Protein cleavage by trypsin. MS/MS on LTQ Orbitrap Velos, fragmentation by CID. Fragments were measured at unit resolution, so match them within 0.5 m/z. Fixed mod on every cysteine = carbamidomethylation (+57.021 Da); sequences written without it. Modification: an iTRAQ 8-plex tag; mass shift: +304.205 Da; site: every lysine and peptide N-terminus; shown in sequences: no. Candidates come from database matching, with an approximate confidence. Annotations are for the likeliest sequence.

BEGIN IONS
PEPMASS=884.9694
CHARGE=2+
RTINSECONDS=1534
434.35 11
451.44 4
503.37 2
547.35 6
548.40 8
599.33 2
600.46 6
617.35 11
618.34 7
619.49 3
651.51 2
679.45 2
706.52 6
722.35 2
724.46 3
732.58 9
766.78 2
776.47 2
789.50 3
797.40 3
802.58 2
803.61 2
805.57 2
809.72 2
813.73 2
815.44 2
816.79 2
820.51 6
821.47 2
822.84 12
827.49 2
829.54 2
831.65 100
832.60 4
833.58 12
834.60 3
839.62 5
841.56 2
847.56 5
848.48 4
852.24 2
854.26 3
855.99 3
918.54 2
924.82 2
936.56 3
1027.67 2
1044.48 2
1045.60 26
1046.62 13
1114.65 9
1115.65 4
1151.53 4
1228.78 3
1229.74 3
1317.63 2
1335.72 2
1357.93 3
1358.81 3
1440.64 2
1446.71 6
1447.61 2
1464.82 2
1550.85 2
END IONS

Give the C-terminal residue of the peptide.
It is lysine (K).

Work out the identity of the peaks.
y1 +K (451.44), y3 +CP[+15.9949] (724.46), y4 +D (839.62), y5 +P (936.56), y7 +NT (1151.53), b1 +E (434.35), b4 +LAN (732.58), b5 +T (833.58), b7 +PD (1045.60), y3-H2O (706.52), y5-H2O (918.54), b3-H2O (600.46), b5-H2O (815.44), a5 (805.57), b5 isotope (834.60), b7 isotope (1046.62)

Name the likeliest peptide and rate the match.
ELANTPDCP[+15.9949]K
Certainty: 90%

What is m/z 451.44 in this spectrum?
m/z 451.44, ion y1, the last residue (K), charge 1+.

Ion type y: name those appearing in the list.
y1, y3, y4, y5 and y7.

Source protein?
Phosphatidylinositol transfer protein beta isoform (Pitpnb, P53812, Rattus norvegicus), residues 180 to 189.